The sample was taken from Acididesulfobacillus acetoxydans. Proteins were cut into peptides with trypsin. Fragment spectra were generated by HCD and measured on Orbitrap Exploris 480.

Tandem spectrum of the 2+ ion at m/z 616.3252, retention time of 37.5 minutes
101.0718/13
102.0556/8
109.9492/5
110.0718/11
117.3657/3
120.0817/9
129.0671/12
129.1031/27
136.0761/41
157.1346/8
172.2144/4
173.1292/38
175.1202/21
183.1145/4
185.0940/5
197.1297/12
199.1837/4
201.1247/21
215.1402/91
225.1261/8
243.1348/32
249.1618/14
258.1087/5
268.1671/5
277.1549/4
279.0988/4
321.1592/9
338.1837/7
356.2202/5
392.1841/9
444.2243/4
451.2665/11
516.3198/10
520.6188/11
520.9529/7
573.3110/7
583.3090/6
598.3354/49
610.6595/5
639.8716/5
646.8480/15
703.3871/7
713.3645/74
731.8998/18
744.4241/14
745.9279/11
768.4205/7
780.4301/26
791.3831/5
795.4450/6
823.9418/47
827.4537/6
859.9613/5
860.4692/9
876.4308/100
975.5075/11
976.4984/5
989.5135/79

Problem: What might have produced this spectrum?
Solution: EILYDFLYR - secure

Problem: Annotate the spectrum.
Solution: a1 102.0556; imm F 120.0817; imm Y 136.0761; y1 175.1202; a2 215.1402; b2-H2O 225.1261; b2 243.1348; LY-CO internal 249.1618; LY internal 277.1549; YD internal 279.0988; y2-NH3 321.1592; y2 338.1837; b3 356.2202; LYD internal 392.1841; y3 451.2665; y4 598.3354; y5 713.3645; y6 876.4308; y7 989.5135